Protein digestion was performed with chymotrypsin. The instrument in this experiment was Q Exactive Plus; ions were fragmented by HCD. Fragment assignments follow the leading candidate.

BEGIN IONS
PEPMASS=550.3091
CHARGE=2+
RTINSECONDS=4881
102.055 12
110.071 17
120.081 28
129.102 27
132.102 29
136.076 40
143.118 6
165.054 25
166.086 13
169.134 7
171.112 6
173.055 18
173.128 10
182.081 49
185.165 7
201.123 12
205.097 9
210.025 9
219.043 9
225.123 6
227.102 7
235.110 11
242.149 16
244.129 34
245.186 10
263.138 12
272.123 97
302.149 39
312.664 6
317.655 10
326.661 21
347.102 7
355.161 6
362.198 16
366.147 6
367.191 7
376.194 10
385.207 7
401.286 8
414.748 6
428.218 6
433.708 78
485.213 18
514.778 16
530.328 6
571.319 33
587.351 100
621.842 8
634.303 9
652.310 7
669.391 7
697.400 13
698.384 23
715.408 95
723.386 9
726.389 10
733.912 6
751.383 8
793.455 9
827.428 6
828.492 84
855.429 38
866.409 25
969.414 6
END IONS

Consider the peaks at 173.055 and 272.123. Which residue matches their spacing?
With a residue mass of 99.068, valine (V) matches the gap of 99.068.

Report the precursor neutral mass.
1098.604 Da. Working: subtract the proton mass 1.00728 from the m/z, then multiply by 2.

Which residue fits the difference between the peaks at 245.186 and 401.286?
Subtraction gives 156.100, which matches the residue mass of arginine (R) (156.101).

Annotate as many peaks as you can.
132.102 [y1 +L], 245.186 [y2 +L], 401.286 [y3 +R], 530.328 [y4 +E], 587.351 [y5 +G], 715.408 [y6 +Q], 828.492 [y7 +L], 414.748 [y7^2], 173.055 [b2 +DG], 272.123 [b3 +V], 385.207 [b4 +L], 855.429 [b8], 428.218 [b8^2], 697.400 [y6-H2O], 698.384 [y6-NH3], 244.129 [a3], 242.149 [internal-LQ], 102.055 [E immonium]

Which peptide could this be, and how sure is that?
DGVLQGERLL, confident, 99%

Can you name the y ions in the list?
y1, y2, y3, y4, y5, y6 and y7.

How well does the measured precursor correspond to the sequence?
The error is +0.3 ppm relative to the theoretical m/z of 550.3089.

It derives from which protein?
Double-stranded RNA-specific editase 1 (ADARB1, P78563), residues 543 to 552.

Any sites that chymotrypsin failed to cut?
Missed after L4 and L9; count 2.